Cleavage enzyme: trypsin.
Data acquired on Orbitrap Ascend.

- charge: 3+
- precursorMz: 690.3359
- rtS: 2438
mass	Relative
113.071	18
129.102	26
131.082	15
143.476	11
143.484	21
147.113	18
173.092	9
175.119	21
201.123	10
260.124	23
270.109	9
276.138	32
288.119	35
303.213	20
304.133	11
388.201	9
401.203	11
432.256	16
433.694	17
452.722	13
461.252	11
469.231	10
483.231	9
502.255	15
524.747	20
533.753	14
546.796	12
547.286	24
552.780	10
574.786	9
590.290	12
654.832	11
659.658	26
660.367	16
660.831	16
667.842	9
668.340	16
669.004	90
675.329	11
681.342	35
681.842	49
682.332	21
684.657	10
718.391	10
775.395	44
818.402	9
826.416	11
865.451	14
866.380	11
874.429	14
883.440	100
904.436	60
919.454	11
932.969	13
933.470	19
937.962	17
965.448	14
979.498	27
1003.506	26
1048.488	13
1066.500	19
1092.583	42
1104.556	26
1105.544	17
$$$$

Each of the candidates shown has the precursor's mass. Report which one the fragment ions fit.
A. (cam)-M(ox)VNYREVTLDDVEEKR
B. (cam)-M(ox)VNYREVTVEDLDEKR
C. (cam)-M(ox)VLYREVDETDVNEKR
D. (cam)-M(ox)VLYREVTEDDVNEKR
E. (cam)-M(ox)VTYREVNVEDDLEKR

B
Matched b and y ions stand at 21 for A, 23 for B, 6 for C, 6 for D and 15 for E.

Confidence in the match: 90%
Fragment assignments:
175.12,y1
201.12,internal-VT
276.14,a2
303.21,y2
304.13,b2
388.20,y6^2
432.26,y3
433.69,b6^2
452.72,y7^2
483.23,b7^2
502.26,y8^2
524.75,b8-18^2
533.75,b8^2
547.29,y4
552.78,y9^2
660.37,y5
669.00,prec-64^3
684.66,prec-17^3
775.40,y6
826.42,y13^2
866.38,b6
874.43,y14-18^2
883.44,y14^2
904.44,y7
932.97,y15^2
933.47,y15^2 M+1
965.45,b7
1003.51,y8
1048.49,b8-18
1066.50,b8
1104.56,y9